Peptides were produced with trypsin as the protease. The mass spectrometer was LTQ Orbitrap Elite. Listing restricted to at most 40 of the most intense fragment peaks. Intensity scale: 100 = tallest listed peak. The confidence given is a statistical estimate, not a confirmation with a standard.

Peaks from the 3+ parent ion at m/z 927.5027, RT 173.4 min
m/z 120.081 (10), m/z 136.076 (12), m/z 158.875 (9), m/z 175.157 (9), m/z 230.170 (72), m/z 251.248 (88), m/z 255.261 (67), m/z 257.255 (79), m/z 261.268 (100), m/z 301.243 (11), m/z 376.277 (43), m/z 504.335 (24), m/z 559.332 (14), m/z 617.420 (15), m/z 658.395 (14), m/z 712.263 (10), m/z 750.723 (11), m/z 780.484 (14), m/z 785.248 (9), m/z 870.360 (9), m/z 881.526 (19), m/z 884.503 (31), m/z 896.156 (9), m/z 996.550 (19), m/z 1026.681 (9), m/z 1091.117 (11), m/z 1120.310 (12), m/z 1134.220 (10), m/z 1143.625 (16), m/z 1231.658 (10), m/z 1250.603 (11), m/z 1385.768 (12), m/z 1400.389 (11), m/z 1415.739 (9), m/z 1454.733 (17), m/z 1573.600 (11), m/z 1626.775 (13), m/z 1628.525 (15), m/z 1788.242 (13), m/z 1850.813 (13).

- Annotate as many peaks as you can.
  y1 at 376.28; y2 at 504.34; y3 at 617.42; y4 at 780.48; y5 at 881.53; y6 at 996.55; y7 at 1143.63; y9 at 1385.77; b3 at 559.33; b4 at 658.40; b6-NH3 at 884.50; b9-NH3 at 1231.66; a1 at 301.24; immonium F at 120.08; immonium Y at 136.08; tag ion at 230.17

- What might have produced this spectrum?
  [+229.1629]-VETVSRPYSFIEFDTYIQK[+229.1629] (almost certain)

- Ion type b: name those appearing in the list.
  b3 and b4.